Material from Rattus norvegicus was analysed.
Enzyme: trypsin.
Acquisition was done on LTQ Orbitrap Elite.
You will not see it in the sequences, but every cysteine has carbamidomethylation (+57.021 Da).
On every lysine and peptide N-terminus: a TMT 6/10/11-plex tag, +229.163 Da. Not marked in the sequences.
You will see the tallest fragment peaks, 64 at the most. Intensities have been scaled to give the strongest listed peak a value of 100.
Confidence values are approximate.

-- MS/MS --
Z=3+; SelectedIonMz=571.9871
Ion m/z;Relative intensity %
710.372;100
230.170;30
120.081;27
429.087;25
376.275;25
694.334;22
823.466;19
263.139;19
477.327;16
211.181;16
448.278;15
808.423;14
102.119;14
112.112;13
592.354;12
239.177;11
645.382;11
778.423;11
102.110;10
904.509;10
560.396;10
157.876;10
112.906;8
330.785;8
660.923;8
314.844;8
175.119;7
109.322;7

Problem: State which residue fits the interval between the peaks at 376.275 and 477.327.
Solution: A difference of 101.052 is observed; it matches threonine (T), residue mass 101.048.

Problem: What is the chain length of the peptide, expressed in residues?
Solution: 11 residues long.

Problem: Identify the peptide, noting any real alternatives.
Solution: AFFDLIDADTK
Est. probability: 0.99
Alternatives: none close

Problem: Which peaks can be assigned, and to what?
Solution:
| m/z | ion |
|---|---|
| 120.081 | Imm-F |
| 230.170 | intact tag |
| 376.275 | y1 |
| 448.278 | b2 |
| 477.327 | y2 |
| 592.354 | y3 |
| 645.382 | y4-H2O |
| 710.372 | b4 |
| 778.423 | y5 |
| 823.466 | b5 |

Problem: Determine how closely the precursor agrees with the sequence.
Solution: +0.2 ppm, based on a calculated m/z of 571.9870.

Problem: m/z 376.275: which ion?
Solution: You are looking at y1 at m/z 376.275, which corresponds to the last residue (K), charge 1+.

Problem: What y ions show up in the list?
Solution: y1, y2, y3 and y5.

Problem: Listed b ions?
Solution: b2, b4 and b5.